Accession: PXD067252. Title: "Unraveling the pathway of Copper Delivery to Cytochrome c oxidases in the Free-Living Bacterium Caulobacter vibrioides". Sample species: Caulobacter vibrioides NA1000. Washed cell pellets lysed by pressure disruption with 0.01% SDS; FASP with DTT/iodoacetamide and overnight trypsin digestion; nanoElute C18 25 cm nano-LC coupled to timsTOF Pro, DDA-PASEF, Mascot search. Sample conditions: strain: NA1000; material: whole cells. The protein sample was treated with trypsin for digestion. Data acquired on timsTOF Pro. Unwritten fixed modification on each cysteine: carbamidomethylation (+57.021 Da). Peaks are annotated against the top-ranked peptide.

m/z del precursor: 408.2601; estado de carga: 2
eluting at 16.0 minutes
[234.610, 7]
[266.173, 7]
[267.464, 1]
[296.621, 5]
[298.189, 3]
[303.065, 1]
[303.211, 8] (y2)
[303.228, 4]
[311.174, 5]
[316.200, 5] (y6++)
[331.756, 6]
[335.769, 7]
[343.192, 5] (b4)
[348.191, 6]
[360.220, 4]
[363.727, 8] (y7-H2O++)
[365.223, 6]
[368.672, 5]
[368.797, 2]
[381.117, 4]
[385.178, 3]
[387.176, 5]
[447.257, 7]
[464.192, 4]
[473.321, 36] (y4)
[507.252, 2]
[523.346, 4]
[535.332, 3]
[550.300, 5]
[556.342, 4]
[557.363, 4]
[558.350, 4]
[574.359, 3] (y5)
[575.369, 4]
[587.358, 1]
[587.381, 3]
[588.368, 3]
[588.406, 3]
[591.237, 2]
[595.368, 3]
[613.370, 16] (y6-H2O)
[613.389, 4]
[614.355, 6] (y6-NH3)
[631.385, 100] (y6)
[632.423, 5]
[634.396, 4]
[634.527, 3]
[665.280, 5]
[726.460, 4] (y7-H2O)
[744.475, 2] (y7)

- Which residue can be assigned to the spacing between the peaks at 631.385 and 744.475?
  Taking the difference yields 113.090, in agreement with leucine or isoleucine (L/I), residue mass 113.084.

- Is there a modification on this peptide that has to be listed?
  No, none.

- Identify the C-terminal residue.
  Arginine (R).

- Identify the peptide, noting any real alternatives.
  ALGTGLKR
Chance of being right: 0.98
Not ruled out: none

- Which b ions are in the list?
  b4.